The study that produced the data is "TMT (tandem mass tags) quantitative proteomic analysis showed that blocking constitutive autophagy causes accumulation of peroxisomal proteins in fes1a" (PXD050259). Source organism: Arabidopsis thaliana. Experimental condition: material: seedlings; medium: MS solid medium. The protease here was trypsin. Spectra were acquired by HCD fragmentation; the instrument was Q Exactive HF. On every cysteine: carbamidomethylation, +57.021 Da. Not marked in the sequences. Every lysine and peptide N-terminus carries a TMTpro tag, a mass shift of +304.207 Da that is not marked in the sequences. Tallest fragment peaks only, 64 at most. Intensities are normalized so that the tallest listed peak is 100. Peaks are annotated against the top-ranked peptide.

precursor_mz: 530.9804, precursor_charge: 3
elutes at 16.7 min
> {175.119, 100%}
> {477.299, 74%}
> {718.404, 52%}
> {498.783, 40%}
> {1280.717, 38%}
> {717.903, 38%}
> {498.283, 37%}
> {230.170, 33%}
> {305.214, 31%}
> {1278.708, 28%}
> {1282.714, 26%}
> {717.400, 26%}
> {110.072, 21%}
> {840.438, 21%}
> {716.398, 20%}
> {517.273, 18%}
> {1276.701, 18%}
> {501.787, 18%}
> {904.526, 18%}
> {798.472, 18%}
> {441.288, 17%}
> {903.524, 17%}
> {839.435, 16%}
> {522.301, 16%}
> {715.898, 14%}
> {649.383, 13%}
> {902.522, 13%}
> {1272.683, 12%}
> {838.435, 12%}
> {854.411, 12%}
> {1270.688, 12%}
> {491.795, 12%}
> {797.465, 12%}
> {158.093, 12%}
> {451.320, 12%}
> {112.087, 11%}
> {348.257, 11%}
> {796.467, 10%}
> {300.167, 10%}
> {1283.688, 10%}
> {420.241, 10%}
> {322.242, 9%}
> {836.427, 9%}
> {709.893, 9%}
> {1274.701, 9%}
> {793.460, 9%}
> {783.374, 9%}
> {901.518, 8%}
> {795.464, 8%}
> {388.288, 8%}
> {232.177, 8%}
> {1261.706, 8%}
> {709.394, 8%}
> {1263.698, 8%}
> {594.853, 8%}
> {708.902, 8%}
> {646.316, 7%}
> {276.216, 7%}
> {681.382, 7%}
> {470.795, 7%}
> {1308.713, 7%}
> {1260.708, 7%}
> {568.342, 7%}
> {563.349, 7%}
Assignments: [(110.072, "H immonium"), (112.087, "R-17 immonium"), (158.093, "y1-17"), (175.119, "y1"), (305.214, "cleaved tag"), (517.273, "y4"), (594.853, "b5^2+"), (646.316, "y5"), (708.902, "b7^2+"), (783.374, "y6"), (854.411, "y7")]
Hits:
1) KAHENIDR	99%
Modified residues: only the fixed ones | Monoisotopic mass: 1589.9135 Da | Precursor error: +3.7 ppm | Explained intensity: 21% | Bond coverage: 6 of 7 | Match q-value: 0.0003